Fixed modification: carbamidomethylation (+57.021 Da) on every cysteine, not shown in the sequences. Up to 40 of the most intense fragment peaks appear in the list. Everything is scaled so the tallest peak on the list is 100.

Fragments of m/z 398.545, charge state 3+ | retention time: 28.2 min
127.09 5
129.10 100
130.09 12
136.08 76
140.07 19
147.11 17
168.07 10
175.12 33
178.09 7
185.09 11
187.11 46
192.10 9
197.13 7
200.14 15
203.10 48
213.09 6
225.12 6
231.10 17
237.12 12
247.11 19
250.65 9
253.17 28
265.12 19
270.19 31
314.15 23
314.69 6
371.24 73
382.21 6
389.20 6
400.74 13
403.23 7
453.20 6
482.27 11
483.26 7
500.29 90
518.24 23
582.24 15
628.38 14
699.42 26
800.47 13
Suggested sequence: TEYTAKPVER
How sure: secure, 99%
Molecular formula: C52H84N14O18; Calculated monoisotopic mass: 1192.6088 Da; Intensity explained: 50%; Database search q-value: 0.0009; Order not shown by the fragments: T1-E2, V8-E9
Ion assignments: 136.08 immonium Y | 175.12 y1 | 197.13 int PV | 200.14 int AK | 203.10 a2 | 213.09 b2-H2O | 231.10 b2 | 237.12 int YT-CO | 247.11 int YT-H2O | 250.65 y4^2+ | 265.12 int YT | 314.69 y5^2+ | 400.74 y7^2+ | 403.23 y3 | 482.27 y8^2+ | 483.26 y4-NH3 | 500.29 y4 | 628.38 y5 | 699.42 y6 | 800.47 y7

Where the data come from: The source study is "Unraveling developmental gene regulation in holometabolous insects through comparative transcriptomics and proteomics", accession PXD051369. The sample comes from Bombyx mori. Conditions of this sample: material: whole animal; time: pupa, day 3 post-pupation; stage: pupa. Proteolytic enzyme: trypsin. Run on Orbitrap Exploris 480, fragmented with HCD.